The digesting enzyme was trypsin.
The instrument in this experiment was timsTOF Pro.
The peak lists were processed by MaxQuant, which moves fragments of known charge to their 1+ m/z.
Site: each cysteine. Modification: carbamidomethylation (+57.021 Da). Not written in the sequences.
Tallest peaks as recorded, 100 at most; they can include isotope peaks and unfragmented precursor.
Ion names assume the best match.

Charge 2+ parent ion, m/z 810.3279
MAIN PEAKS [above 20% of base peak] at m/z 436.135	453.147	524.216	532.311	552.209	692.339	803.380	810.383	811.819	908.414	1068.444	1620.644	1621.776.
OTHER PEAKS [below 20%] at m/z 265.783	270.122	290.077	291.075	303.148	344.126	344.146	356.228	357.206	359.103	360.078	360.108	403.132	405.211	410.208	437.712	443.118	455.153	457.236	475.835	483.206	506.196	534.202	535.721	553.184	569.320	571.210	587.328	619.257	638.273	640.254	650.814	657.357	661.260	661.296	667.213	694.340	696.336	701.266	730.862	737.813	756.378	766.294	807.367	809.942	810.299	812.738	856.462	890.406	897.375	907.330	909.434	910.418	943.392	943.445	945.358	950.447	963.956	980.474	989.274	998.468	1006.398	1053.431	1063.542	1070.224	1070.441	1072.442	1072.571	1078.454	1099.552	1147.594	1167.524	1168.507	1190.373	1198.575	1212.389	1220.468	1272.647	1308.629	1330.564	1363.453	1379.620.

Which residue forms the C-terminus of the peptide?
K = lysine.

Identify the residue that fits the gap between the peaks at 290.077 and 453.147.
The spacing comes out at 163.070. That corresponds to tyrosine (Y), residue mass 163.063.

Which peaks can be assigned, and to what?
532.311: y5, 692.339: y6, 807.367: y7, 908.414: y8, 1068.444: y9, 1167.524: y10, 1330.564: y11, 290.077: b2, 453.147: b3, 552.209: b4, 356.228: y3-H2O, 890.406: y8-H2O, 534.202: b4-H2O, 524.216: a4

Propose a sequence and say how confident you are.
ECYVCTDCGTNLK
Confidence: 0.99

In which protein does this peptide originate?
PDZ and LIM domain protein 1 (PDLIM1, O00151), residues 282 to 294.

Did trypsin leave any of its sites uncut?
None.